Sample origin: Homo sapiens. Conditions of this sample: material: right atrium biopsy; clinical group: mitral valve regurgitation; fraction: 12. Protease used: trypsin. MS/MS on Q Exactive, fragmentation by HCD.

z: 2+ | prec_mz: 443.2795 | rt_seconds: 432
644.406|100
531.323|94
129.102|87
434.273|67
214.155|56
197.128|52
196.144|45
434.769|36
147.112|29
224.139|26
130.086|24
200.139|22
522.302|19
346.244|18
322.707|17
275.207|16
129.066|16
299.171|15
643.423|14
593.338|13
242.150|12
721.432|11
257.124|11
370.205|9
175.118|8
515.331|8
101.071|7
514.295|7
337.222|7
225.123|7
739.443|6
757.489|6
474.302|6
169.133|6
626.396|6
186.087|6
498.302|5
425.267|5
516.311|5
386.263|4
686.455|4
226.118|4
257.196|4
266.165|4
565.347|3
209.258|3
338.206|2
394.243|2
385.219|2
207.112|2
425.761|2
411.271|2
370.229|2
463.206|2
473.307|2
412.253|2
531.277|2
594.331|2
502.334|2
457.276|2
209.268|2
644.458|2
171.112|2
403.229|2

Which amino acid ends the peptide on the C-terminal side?
That is lysine (K).

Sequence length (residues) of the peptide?
Residue count: 8.

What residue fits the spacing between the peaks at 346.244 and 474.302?
A residue mass of 128.059, that of glutamine (Q), matches the observed gap of 128.058.

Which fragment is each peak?
147.11 y1; 275.21 y2; 346.24 y3; 474.30 y4; 531.32 y5; 266.17 y5++; 644.41 y6; 322.71 y6++; 757.49 y7; 242.15 b2; 412.25 b4; 739.44 b7; 370.23 b7++; 129.10 y1-H2O; 130.09 y1-NH3; 257.20 y2-H2O; 457.28 y4-NH3; 514.30 y5-NH3; 224.14 b2-H2O; 225.12 b2-NH3; 337.22 b3-H2O; 338.21 b3-NH3; 394.24 b4-H2O; 522.30 b5-H2O; 593.34 b6-H2O; 721.43 b7-H2O; 101.07 a1; 214.16 a2; 434.27 precursor-H2O++; 434.77 precursor-NH3++; 171.11 int(IG); 186.09 int(GQ); 200.14 int(AK); 257.12 int(GQA); 299.17 int(IGQ); 370.21 int(IGQA); 385.22 int(GQAK)

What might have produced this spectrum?
QIIGQAKK
Confidence: near certain, 99%

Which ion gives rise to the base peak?
m/z: 644.406 | Ion: y6 | Description: the last 6 residues (IGQAKK), charge 1+

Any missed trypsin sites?
The enzyme failed to cut after K7, giving a count of 1.

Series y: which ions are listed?
y1, y2, y3, y4, y5, y6 and y7.

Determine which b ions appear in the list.
b2, b4 and b7.